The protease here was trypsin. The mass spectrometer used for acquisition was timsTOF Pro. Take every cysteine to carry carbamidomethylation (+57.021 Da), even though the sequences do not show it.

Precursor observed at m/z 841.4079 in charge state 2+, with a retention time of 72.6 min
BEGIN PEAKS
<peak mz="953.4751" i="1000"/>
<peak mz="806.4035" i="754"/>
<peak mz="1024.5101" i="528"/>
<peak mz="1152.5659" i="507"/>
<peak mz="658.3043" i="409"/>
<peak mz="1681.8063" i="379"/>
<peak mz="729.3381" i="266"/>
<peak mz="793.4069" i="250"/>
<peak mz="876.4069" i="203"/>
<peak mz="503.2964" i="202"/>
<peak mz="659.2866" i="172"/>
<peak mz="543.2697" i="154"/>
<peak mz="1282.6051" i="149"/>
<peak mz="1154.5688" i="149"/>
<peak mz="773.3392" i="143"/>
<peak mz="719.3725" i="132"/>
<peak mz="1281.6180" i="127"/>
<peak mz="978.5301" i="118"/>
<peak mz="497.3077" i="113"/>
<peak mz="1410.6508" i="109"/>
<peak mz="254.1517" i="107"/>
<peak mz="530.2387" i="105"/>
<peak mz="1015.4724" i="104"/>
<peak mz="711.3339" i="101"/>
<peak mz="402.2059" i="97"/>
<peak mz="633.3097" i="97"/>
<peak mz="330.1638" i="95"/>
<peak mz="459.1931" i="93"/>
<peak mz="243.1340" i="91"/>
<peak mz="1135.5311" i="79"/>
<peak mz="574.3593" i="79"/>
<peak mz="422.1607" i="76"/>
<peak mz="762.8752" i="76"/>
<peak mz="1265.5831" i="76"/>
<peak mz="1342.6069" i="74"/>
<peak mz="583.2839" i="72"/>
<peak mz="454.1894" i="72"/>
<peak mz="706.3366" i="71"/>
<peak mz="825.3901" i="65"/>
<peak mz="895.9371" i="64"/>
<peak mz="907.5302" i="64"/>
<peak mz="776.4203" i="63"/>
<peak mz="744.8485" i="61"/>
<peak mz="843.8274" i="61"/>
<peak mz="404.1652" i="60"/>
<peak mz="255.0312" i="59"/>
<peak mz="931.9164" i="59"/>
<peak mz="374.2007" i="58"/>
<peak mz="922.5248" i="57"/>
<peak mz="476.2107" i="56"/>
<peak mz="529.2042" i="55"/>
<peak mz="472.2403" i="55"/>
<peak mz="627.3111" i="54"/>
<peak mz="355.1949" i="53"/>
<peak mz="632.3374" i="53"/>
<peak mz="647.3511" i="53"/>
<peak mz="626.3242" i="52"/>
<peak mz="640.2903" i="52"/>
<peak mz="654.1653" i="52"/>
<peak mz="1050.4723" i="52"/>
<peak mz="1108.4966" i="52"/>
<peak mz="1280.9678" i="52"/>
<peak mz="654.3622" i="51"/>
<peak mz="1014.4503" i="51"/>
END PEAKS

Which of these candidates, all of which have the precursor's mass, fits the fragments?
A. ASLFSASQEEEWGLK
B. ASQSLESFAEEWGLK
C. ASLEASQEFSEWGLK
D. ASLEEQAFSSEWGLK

Chosen: D (ASLEEQAFSSEWGLK).

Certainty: almost certain, 99%
Fragment ions:
503.2964	y4+
632.3374	y5+
719.3725	y6+
806.4035	y7+
953.4751	y8+
1024.5101	y9+
1152.5659	y10+
1281.6180	y11+
1410.6508	y12+
530.2387	b5+
658.3043	b6+
729.3381	b7+
876.4069	b8+
1050.4723	b10+
1135.5311	y10-NH3+
254.1517	b3-H2O+
640.2903	b6-H2O+
711.3339	b7-H2O+
1681.8063	p+
243.1340	int(LE)
330.1638	int(SLE)
476.2107	int(EQAF)